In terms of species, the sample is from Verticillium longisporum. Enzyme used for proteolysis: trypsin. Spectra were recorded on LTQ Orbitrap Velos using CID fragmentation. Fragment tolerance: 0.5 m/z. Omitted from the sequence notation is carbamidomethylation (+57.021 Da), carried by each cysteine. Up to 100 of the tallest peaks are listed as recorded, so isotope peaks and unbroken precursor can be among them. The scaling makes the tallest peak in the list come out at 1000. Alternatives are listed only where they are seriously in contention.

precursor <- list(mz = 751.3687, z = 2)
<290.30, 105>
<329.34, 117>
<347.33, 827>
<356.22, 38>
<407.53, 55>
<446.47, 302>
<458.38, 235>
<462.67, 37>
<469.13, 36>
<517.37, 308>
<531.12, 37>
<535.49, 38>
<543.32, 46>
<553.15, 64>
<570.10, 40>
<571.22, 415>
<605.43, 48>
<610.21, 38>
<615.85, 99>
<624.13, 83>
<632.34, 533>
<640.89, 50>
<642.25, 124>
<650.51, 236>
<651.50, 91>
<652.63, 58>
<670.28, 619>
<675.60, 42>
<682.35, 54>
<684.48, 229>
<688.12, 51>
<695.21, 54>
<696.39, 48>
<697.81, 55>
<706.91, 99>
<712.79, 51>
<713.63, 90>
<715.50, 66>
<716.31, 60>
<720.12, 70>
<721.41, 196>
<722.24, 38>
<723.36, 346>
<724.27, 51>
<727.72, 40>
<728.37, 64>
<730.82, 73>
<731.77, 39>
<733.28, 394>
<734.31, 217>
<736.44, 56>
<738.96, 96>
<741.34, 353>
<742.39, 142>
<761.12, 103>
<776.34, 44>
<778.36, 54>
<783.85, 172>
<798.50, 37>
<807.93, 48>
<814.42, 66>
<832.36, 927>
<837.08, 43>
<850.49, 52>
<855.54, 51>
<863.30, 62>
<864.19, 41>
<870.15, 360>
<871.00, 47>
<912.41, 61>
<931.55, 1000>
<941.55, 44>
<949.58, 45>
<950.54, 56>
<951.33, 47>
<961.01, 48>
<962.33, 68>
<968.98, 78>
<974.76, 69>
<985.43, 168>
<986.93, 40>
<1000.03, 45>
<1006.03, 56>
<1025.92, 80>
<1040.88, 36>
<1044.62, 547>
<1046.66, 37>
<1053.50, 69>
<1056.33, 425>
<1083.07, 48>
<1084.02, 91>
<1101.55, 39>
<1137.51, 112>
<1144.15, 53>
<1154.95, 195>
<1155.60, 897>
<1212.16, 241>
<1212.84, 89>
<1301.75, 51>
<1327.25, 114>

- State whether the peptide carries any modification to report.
  Modifications to report: none.

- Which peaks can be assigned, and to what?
  290.30 -> y2, 347.33 -> y3, 446.47 -> y4, 458.38 -> b4, 517.37 -> y5, 543.32 -> a5, 553.15 -> b5-H2O, 571.22 -> b5, 632.34 -> y6, 642.25 -> a6, 670.28 -> b6, 741.34 -> b7, 761.12 -> y7, 814.42 -> y8-H2O, 832.36 -> y8, 931.55 -> y9, 985.43 -> b9, 1044.62 -> y10, 1056.33 -> b10, 1137.51 -> b11-H2O, 1155.60 -> b11, 1212.84 -> b12

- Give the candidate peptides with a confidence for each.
  #1 GWDVIVAEDAVGDR	firm, 99%